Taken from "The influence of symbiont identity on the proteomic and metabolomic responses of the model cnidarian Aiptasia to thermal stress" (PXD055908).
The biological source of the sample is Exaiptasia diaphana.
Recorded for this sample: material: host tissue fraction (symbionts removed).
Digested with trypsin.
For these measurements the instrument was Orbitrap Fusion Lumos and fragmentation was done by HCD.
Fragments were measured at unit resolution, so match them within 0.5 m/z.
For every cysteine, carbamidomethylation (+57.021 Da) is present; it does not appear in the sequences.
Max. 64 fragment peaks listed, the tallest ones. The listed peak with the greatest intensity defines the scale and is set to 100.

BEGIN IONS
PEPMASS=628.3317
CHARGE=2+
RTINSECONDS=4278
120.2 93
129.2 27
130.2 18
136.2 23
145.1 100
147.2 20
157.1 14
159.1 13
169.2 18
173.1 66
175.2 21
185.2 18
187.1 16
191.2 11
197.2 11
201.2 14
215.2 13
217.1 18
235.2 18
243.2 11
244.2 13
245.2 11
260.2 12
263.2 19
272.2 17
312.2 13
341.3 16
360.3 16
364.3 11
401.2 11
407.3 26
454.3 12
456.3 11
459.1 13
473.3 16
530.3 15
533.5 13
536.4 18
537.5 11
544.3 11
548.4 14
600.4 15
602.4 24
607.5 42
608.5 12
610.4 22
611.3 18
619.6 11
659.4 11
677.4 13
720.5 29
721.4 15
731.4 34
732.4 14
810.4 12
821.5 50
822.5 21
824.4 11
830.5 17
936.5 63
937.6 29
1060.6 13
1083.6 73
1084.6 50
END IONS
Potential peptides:
1. TAFDTLAEFLK	secure, 99%
Elemental formula: C59H90N12O18; Monoisotopic mass: 1254.6496 Da; Matched intensity: 53%; Protein: Saccharopine dehydrogenase (NAD(+), L-glutamate-forming) (A0A913XEK7); Protein positions: 828-838; Observed mass: 1254.649 Da
Ion assignments: 147.2 (y1+); 260.2 (y2+); 407.3 (y3+); 536.4 (y4+); 607.5 (y5+); 720.5 (y6+); 821.5 (y7+); 936.5 (y8+); 1083.6 (y9+); 173.1 (b2+); 129.2 (y1-H2O+); 145.1 (a2+); 619.6 (precursor-H2O++); 120.2 (Imm-F); 608.5 (y5+ isotope); 721.4 (y6+ isotope); 822.5 (y7+ isotope); 937.6 (y8+ isotope); 1084.6 (y9+ isotope)